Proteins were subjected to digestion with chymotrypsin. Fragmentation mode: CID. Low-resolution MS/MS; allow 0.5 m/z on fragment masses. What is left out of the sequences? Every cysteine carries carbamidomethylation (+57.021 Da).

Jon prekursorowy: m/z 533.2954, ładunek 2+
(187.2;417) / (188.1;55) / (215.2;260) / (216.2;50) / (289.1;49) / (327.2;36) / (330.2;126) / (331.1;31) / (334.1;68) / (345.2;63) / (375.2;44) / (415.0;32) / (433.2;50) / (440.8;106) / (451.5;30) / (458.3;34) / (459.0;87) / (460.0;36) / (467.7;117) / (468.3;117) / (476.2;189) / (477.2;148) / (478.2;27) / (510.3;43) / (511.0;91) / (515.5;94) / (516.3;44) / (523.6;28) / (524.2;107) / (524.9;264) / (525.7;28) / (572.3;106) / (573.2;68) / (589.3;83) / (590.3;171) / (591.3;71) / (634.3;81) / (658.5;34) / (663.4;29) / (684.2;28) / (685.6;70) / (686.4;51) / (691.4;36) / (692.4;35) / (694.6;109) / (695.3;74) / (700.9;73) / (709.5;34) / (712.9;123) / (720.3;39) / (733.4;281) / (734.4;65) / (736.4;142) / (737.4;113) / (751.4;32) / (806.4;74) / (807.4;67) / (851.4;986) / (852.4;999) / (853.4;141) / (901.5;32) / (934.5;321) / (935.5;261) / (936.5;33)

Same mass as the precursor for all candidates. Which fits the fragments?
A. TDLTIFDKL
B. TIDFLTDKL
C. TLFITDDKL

B. b and y ions matched: 7 for A, 13 for B and 8 for C.

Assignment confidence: 99%
Peak assignments: y3+ = 375.2, y4+ = 476.2, y5+ = 589.3, y6+ = 736.4, y7+ = 851.4, b2+ = 215.2, b3+ = 330.2, b4+ = 477.2, b5+ = 590.3, b6+ = 691.4, b7+ = 806.4, b8+ = 934.5, y4-H2O+ = 458.3, a2+ = 187.2, a6+ = 663.4, b5-H2O+ or y5-NH3+ = 572.3, precursor-H2O++ = 524.2, b4+ isotope = 478.2, b5+ isotope = 591.3